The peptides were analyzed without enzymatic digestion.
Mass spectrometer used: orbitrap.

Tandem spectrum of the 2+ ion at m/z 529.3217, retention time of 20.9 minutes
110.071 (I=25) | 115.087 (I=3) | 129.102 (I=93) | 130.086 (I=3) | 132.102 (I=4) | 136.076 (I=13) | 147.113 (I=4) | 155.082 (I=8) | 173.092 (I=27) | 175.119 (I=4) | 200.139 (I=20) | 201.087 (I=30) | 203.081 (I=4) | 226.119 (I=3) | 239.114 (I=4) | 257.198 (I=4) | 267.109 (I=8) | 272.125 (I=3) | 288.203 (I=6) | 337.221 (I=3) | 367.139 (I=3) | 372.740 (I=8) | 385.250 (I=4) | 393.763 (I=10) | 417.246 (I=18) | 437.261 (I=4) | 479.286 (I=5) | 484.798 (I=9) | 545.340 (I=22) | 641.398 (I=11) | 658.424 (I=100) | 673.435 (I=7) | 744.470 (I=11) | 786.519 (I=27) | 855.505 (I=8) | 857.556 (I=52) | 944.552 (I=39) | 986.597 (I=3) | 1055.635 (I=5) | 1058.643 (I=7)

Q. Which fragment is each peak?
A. 658.424 y5, 857.556 y7, 201.087 b2, 786.519 y6, 173.092 a2, 200.139 int. AK, 417.246 y3, 641.398 b6, 393.763 y6(2+), 484.798 y8-H2O(2+), 288.203 y2, 132.102 y1, 385.250 y6-NH3(2+), 257.198 int. KK, 986.597 y8, 272.125 b3

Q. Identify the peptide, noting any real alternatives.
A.
* AEAKKIERL (prob. 95%)

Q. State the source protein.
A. Probable U3 small nucleolar RNA-associated protein 11 (UTP11, Q9Y3A2), residues 111 to 119.

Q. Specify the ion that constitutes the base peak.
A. m/z 658.424 represents y5, namely the last 5 residues (KIERL), charge 1+.

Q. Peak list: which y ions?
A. y1, y2, y3, y5, y6, y7 and y8.

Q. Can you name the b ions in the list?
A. b2, b3 and b6.